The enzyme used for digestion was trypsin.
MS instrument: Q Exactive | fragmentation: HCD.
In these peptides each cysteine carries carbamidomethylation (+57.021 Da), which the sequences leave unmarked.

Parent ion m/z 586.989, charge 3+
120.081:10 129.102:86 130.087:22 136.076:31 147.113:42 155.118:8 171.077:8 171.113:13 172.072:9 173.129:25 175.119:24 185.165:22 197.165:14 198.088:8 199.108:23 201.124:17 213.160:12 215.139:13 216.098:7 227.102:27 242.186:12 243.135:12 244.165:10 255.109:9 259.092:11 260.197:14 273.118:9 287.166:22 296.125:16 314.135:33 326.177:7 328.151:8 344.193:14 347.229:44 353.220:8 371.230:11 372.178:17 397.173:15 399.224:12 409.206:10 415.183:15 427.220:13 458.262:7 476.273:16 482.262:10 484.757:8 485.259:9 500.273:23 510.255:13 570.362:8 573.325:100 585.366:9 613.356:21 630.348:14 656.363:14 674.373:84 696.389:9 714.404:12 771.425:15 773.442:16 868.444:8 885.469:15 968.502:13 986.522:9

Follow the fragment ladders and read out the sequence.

Neutral mass 1757.945 Da (precursor m/z 586.989, 3+).

y series read C-terminus first; origin at water plus a proton (19.018):
y1 147.113: +128.095 = K
y2 260.197: +113.084 = L/I
y3 347.229: +87.032 = S
y4 476.273: +129.044 = E
y5 573.325: +97.052 = P
y6 674.373: +101.048 = T
y7 773.442: +99.069 = V
Subtracting the last y ion from MH+: 985.51 = a gap, left open

b ions read from the N-terminal end; the starting point is a proton (1.007):
b2 242.186: +241.179 = a gap that fits K + L/I (order open)
b3 371.230: +129.044 = E
b4 500.273: +129.043 = E
b5 613.356: +113.083 = L/I
b6 714.404: +101.048 = T
b7 771.425: +57.021 = G
b8 885.469: +114.044 = N
b9 986.522: +101.053 = T

That gives {241.179}EELTGNTVTPESLK; these steps do not settle the rest. L is written for L/I.

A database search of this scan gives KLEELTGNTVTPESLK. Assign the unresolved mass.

241.179: KL, 241.179 by calculation
Whole peptide: calculated 1757.941 Da, measured 1757.945.

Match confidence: 99%
Peak annotations: 573.325 y5+, 129.102 y1-H2O+, 674.373 y6+, 347.229 y3+, 147.113 y1+, 314.135 internal PES, 227.102 internal PE, 173.129 internal TV-CO, 199.108 internal TP, 500.273 b4+, 130.087 y1-NH3+, 287.166 y5++, 613.356 b5+, 201.124 internal TV, 372.178 internal LEE, 296.125 internal PES-H2O, 476.273 y4+, 773.442 y7+, 415.183 internal TPES, 885.469 b8+, 771.425 b7+, 260.197 y2+, 630.348 y12++, 656.363 y6-H2O+, 968.502 b9-H2O+, 171.113 internal TP-CO, 427.220 internal VTPE, 215.139 internal LT, 714.404 b6+, 243.135 internal LE, 399.224 internal TVTP, 242.186 b2+, 259.092 internal EE, 371.230 b3+, 482.262 b4-H2O+, 696.389 b6-H2O+, 255.109 internal TGN-H2O, 986.522 b9+, 485.259 internal LEEL, 273.118 internal TGN, 172.072 internal GN, 353.220 b3-H2O+, 328.151 internal TPE, 198.088 internal NT-H2O, 484.757 b9-H2O++, 868.444 b8-NH3+, 216.098 internal NT, 458.262 y4-H2O+